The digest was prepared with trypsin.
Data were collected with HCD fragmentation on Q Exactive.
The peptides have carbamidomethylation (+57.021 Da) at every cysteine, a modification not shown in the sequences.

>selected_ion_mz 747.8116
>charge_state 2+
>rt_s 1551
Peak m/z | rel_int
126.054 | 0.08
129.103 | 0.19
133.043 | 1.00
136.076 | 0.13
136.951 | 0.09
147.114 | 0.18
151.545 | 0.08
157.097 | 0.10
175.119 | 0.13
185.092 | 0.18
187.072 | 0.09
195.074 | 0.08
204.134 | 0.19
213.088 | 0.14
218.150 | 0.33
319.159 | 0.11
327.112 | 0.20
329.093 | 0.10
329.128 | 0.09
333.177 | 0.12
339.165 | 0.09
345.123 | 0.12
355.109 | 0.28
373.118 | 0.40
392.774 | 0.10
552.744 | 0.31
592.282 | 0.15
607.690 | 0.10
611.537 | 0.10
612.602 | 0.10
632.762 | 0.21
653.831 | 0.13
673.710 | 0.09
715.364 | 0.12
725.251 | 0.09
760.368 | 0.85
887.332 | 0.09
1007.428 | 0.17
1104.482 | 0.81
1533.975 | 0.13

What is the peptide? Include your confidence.
ETCPSCPACVDAK
Estimated probability: 0.99
Runners-up: none in contention

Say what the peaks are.
129.103,y1-H2O
133.043,immonium C(cam)
147.114,y1
157.097,int. PS-CO
185.092,int. PS
187.072,int. DA
213.088,b2-H2O
218.150,y2
327.112,int. CPS-H2O
329.128,int. CPA
333.177,y3
345.123,int. CPS
373.118,b3-H2O
552.744,y10 2+
592.282,y5
632.762,y11 2+
760.368,y7
1007.428,y9
1104.482,y10

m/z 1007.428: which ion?
m/z 1007.428 is due to y9, that is, the last 9 residues (SCPACVDAK), charge 1+.

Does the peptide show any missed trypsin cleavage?
Missed sites: 0.

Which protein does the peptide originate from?
Rho GTPase-activating protein 35 (Arhgap35, Q91YM2), residues 557 to 569.